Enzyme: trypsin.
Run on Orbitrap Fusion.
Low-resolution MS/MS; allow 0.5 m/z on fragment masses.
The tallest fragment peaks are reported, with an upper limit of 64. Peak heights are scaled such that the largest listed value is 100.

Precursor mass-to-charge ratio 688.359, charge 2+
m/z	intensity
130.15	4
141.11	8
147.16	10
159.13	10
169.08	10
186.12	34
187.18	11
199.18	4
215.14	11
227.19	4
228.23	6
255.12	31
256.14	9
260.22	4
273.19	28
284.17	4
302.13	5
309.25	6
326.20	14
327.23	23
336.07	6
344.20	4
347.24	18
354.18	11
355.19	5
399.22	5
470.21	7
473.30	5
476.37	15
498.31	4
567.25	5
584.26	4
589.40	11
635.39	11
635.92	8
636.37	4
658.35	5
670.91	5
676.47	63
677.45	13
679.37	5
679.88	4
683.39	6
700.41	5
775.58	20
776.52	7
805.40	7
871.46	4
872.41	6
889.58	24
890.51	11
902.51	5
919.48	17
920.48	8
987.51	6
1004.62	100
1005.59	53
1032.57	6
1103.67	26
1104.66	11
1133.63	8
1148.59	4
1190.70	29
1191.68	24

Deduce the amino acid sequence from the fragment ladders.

A precursor at m/z 688.359 with charge 2+ means a neutral mass of 1374.703 Da.

y series from the C-terminal end, starting value H2O + H+ (19.018):
y1 147.16: +128.14 = K/Q
y2 260.22: +113.06 = L/I
y3 347.24: +87.02 = S
y4 476.37: +129.13 = E
y5 589.40: +113.03 = L/I
y6 676.47: +87.07 = S
y7 775.58: +99.11 = V
y8 889.58: +114.00 = N
y9 1004.62: +115.04 = D
y10 1103.67: +99.05 = V
y11 1190.70: +87.03 = S
Gap from the last y ion to MH+: 185.01 = a gap (could be A + N, or G + K/Q, in either order)

From a start of one proton (1.007), the b ions read from the N-terminal end:
b2 186.12: +185.11 = a gap (could be A + N, or G + K/Q, in either order)
b3 273.19: +87.07 = S
b 700.41: +427.22 = a gap of unknown composition

These steps get as far as {185.11}SVDNVSLESL(K/Q), leaving the gaps open. Leu and Ile weigh the same, so both are written L.

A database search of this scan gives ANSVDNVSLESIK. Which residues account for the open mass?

Gap 185.11 -> AN (185.080)
The peptide's calculated mass is 1374.699 Da.

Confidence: 99%
Assignments:
| m/z | ion |
|---|---|
| 1004.62 | y(9) |
| 676.47 | y(6) |
| 1005.59 | y(9) 13C |
| 186.12 | b(2) |
| 255.12 | b(3)-H2O |
| 1190.70 | y(11) |
| 273.19 | b(3) |
| 1103.67 | y(10) |
| 1191.68 | y(11) 13C |
| 889.58 | y(8) |
| 775.58 | y(7) |
| 347.24 | y(3) |
| 476.37 | y(4) |
| 677.45 | y(6) 13C |
| 589.40 | y(5) |
| 890.51 | y(8) 13C |
| 1104.66 | y(10) 13C |
| 354.18 | b(4)-H2O |
| 169.08 | b(2)-NH3 |
| 147.16 | y(1) |
| 470.21 | b(5)-NH3 |
| 776.52 | y(7) 13C |
| 683.39 | b(7)-NH3 |
| 987.51 | y(9)-NH3 |
| 679.37 | prec-H2O 2+ |
| 658.35 | y(6)-H2O |
| 700.41 | b(7) |
| 130.15 | y(1)-NH3 |
| 344.20 | a(4) |
| 871.46 | y(8)-H2O |
| 260.22 | y(2) |
| 584.26 | b(6)-NH3 |